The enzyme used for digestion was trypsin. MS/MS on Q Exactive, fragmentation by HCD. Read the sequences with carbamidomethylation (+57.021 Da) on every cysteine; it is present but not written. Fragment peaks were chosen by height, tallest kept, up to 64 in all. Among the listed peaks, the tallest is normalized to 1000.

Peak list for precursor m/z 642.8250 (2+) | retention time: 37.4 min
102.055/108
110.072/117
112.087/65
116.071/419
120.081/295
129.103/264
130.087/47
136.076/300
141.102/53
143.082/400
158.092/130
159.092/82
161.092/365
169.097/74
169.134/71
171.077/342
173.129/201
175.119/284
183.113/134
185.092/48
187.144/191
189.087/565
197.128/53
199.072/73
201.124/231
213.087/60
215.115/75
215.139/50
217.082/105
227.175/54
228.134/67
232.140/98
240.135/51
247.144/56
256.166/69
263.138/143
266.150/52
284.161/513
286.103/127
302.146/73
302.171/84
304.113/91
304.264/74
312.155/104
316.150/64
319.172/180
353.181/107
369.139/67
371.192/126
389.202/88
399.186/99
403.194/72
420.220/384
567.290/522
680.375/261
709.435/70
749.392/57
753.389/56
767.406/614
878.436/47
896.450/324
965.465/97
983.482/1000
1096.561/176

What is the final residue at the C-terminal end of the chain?
Arginine, i.e. R.

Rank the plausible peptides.
STISESLFTSGR
Match probability: 0.99
Other contenders: n/a

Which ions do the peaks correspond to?
y9 at 983.482, y7 at 767.406, b2 at 189.087, y5 at 567.290, b3-H2O at 284.161, y4 at 420.220, a2 at 161.092, b2-H2O at 171.077, y8 at 896.450, imm. F at 120.081, y1 at 175.119, y6 at 680.375, internal-IS at 201.124, internal-IS-CO at 173.129, internal-TI-CO at 187.144, y3 at 319.172, y10 at 1096.561, internal-IS-H2O at 183.113, y1-NH3 at 158.092, internal-SES-H2O at 286.103, b4-H2O at 371.192, imm. E at 102.055, internal-SE at 217.082, y2 at 232.140, y9-H2O at 965.465, internal-SES at 304.113, b4 at 389.202, b3 at 302.171, y2-NH3 at 215.115, y3-NH3 at 302.146, internal-SE-H2O at 199.072, y4-NH3 at 403.194, imm. R-NH3 at 112.087, y7-H2O at 749.392, internal-TI-H2O at 197.128, internal-TI at 215.139, y8-H2O at 878.436

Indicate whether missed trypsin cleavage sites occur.
Count: 0.